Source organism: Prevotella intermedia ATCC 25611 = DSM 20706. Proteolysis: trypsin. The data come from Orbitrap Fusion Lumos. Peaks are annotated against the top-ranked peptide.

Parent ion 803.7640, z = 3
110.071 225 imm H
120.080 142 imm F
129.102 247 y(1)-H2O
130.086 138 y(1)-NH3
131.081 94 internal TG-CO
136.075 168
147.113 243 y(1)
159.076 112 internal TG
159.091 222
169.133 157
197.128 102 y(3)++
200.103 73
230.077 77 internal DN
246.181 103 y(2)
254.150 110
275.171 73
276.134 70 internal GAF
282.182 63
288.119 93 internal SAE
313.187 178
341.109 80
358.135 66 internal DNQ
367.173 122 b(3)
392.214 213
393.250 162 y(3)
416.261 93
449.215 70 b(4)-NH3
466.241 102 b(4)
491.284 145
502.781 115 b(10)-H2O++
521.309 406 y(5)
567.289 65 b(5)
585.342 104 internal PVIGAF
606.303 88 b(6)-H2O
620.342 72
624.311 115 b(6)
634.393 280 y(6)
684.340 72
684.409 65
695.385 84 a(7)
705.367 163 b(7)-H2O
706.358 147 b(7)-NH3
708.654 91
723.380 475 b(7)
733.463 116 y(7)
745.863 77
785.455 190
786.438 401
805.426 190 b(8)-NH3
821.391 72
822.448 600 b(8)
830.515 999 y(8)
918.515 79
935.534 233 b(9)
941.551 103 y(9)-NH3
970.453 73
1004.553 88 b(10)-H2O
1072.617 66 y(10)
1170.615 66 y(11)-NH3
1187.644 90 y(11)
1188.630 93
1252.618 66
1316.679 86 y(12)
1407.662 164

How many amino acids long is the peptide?
Residue count: 23.

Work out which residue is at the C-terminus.
K (lysine).

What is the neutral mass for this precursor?
Computed: 2408.270 Da. Method: (m/z − 1.00728) × 3.

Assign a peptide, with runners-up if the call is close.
{"QTHVTGVVISAEDNQPVIGAFVK": "near certain"}

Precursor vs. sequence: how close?
The calculated m/z equals 803.7639; accordingly, the error equals +0.1 ppm.

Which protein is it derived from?
TonB-dependent receptor plug domain protein/RagA protein (PIOMA14_I_1589, A0A0S3UKS1), residues 26 to 48 (not unique: other genes encoding it, 13).